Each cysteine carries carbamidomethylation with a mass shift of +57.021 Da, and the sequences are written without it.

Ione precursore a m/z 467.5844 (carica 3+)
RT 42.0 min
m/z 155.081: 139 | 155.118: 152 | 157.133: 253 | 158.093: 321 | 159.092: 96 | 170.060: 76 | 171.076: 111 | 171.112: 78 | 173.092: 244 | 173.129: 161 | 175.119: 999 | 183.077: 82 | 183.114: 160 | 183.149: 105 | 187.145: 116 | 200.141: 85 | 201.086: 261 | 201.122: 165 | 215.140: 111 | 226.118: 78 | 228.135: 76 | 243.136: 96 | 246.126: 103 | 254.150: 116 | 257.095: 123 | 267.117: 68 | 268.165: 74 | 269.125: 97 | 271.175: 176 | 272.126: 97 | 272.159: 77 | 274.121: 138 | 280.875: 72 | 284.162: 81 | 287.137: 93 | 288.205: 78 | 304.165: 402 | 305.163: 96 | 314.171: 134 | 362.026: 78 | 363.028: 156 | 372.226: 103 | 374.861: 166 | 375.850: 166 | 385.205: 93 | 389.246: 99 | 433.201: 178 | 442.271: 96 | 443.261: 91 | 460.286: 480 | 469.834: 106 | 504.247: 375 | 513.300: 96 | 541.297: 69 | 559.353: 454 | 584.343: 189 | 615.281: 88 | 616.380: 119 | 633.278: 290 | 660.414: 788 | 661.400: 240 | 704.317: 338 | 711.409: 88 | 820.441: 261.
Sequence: AKLEAAIAEAEER
ID confidence: 99%
Modified residues: none
Formula: C59H101N17O22
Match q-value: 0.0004
Protein: Keratin, type II cytoskeletal 7 (KRT7, P08729)
Neutral mass: 1399.731 Da
Residues the ladder does not order: A1-K2, L3-E4
Peak annotations:
y1-NH3 158.093
y1 175.119
b2-NH3 183.114
b2 200.141
int(EAA) 272.126
b6-NH3 2+ 284.162
y2-NH3 287.137
y2 304.165
int(LEA) 314.171
y3 433.201
b4 442.271
y4 504.247
b5 513.300
b6 584.343
y5-H2O 615.281
y5 633.278
y6 704.317

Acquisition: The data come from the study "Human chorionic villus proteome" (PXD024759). The sample derives from Homo sapiens. Human chorionic villus samples from elective and missed abortions were used to compare protein solubilization methods for proteomics. Extracts in 2% SDS, 4% SDS or urea-thiourea were processed by 1DE-gel concentration with in-gel digestion or by in-solution digestion. Sample details: material: chorionic villus. Proteins were subjected to digestion with trypsin. For these measurements the instrument was Q Exactive.